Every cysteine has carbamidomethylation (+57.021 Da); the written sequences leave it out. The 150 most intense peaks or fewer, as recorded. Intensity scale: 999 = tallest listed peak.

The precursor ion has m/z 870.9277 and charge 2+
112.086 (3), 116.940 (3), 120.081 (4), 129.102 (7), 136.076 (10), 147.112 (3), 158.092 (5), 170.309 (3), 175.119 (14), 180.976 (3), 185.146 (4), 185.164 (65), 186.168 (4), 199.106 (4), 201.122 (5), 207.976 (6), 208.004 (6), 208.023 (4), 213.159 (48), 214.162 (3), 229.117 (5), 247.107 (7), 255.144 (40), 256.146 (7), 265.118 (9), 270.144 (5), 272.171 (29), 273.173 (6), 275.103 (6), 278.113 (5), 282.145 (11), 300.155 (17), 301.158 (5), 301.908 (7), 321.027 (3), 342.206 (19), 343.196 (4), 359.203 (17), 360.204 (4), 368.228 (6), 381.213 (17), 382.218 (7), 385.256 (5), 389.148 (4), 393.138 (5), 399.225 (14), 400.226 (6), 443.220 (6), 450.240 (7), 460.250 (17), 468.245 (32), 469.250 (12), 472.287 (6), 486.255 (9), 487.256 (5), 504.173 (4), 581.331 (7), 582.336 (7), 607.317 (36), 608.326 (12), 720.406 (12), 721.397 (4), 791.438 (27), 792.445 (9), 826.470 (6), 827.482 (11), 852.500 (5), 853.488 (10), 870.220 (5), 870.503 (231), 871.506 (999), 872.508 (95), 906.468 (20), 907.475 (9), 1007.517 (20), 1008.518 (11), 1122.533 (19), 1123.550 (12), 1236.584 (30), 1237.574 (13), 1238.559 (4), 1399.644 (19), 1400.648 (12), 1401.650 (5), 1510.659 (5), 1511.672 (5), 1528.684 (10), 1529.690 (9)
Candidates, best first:
- LVEYNDTDAIFTSPR, probability 99%
Mods: none; Molecular formula: C77H117N19O27; Error: +2.4 ppm
Fragment matches:
* 175.119 = y1 +R
* 272.171 = y2 +P
* 359.203 = y3 +S
* 460.250 = y4 +T
* 607.317 = y5 +F
* 720.406 = y6 +I
* 791.438 = y7 +A
* 906.468 = y8 +D
* 1007.517 = y9 +T
* 1122.533 = y10 +D
* 1236.584 = y11 +N
* 1399.644 = y12 +Y
* 1528.684 = y13 +E
* 213.159 = b2 +LV
* 342.206 = b3 +E
* 158.092 = y1-17
* 255.144 = y2-17
* 443.220 = y4-17
* 1511.672 = y13-17
* 185.164 = a2
* 201.122 = internal VE-28
* 229.117 = internal VE
* 278.113 = internal YN
* 300.155 = internal DAI
* 393.138 = internal YND
* 112.086 = immonium R-17
* 120.081 = immonium F
* 136.076 = immonium Y
* 186.168 = a2 iso1
* 214.162 = b2 iso1
* 256.146 = y2-17 iso1
* 273.173 = y2 iso1
* 301.158 = internal DAI iso1
* 360.204 = y3 iso1
* 608.326 = y5 iso1
* 792.445 = y7 iso1
* 907.475 = y8 iso1
* 1008.518 = y9 iso1
* 1400.648 = y12 iso1
* 1401.650 = y12 iso2
* 1529.690 = y13 iso1

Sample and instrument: The proteins had been digested by trypsin. Spectra were acquired by HCD fragmentation; the instrument was Q Exactive.